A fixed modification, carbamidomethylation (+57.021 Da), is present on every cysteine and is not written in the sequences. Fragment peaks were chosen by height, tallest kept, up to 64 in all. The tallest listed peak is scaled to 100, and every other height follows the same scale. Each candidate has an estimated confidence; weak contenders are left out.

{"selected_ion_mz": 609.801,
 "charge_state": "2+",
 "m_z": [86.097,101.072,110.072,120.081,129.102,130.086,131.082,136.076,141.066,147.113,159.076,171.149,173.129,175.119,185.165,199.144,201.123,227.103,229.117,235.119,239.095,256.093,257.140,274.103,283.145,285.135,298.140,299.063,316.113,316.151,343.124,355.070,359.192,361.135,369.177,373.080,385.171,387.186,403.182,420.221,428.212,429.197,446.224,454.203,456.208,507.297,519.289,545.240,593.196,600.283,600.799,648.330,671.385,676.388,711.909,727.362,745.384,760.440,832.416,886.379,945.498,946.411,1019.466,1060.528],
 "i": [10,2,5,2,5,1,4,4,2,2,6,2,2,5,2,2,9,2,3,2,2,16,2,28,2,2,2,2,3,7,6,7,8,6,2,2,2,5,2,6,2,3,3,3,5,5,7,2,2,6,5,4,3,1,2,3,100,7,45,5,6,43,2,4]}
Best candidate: ASDLSPEVSSAR
P(correct): 99%
Also possible: none
Monoisotopic mass: 1217.5888 Da | Intensity explained: 66% | Precursor neutral mass: 1217.587 Da
Fragment matches: {"immonium L/I": 86.097, "a2": 131.082, "b2-H2O": 141.066, "b2": 159.076, "int. LS-CO": 173.129, "y1": 175.119, "int. LS": 201.123, "int. PE": 227.103, "int. DL": 229.117, "b3-H2O": 256.093, "b3": 274.103, "int. SDL-H2O": 298.140, "int. SDL": 316.151, "a4": 359.192, "b4-H2O": 369.177, "b4": 387.186, "int. SDLS": 403.182, "y4": 420.221, "b5-H2O": 456.208, "y5": 519.289, "parent-H2O++": 600.799, "y6": 648.330, "y7": 745.384, "y8": 832.416, "y9": 945.498, "y10": 1060.528}

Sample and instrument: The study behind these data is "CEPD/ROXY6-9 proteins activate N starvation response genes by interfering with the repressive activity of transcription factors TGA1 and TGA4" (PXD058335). Sample from Arabidopsis thaliana. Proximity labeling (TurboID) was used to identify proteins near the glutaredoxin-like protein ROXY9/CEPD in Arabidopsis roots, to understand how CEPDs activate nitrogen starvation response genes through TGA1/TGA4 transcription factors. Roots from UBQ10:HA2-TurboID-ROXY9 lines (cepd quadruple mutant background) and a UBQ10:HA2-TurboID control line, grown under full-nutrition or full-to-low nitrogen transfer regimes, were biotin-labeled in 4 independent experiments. Conditions of this sample: strain: Col-0; material: root; treatment: biotin 150 µM, 1 h; extract: streptavidin pull-down of biotinylated proteins. Cleaved with trypsin. Instrument used: Q Exactive HF. Where isotope peaks gave a fragment's charge, it was converted to its singly charged m/z.